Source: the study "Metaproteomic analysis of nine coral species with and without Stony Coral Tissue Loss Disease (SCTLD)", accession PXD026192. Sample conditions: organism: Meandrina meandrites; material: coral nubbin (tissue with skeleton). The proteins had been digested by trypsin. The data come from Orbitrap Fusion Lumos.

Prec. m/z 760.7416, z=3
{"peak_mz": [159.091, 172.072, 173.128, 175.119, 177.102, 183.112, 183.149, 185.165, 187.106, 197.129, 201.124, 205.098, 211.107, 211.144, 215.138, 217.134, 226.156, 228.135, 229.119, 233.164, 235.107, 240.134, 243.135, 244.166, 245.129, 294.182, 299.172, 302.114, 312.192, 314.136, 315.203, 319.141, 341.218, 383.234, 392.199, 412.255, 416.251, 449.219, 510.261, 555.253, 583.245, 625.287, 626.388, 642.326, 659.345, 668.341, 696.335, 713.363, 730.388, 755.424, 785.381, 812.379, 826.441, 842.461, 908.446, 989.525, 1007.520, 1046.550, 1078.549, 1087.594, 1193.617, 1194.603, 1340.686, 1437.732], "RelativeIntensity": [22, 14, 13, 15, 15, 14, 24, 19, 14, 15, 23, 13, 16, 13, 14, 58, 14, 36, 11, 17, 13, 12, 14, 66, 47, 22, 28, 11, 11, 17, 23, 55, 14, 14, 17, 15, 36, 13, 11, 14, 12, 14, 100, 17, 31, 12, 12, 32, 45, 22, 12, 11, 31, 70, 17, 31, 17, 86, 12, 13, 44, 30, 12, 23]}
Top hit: NGFINLALPFFGFSEPITAPK (firm, 99%)
Molecular formula: C111H162N24O28; Theoretical neutral mass: 2279.1990 Da; Precursor error: +1.7 ppm; Share of listed intensity explained: 75%; Backbone bonds with an ion: 15 of 20; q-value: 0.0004; Observed mass: 2279.203 Da; Residues whose order the peaks leave open: N1-G2, I4-L6, P16-I17, P20-K21
Annotation: y2+ +PK = 244.166, y3+ +A = 315.203, y4+ +T = 416.251, y6+ +PI = 626.388, y7+ +E = 755.424, y8+ +S = 842.461, y9+ +F = 989.525, y10+ +G = 1046.550, y11+ +F = 1193.617, y12+ +F = 1340.686, y13+ +P = 1437.732, b2+ +NG = 172.072, b3+ +F = 319.141, b6+ +INL = 659.345, b7+ +A = 730.388, b10+ +LPF = 1087.594, y2-H2O+ = 226.156, b3-NH3+ = 302.114, b6-NH3+ = 642.326, b7-NH3+ = 713.363, b8-NH3+ = 826.441, GF-CO internal = 177.102, LP-CO internal = 183.149, IT-H2O internal = 197.129, GF internal = 205.098, LP internal = 211.144, IT internal = 215.138, PF-CO internal = 217.134, IN internal = 228.135, FS internal = 235.107, PF internal = 245.129, PIT-H2O internal = 294.182, NLA internal = 299.172, PIT internal = 312.192, SEP internal = 314.136, INL internal = 341.218, PFF internal = 392.199, INLA internal = 412.255, PFFG internal = 449.219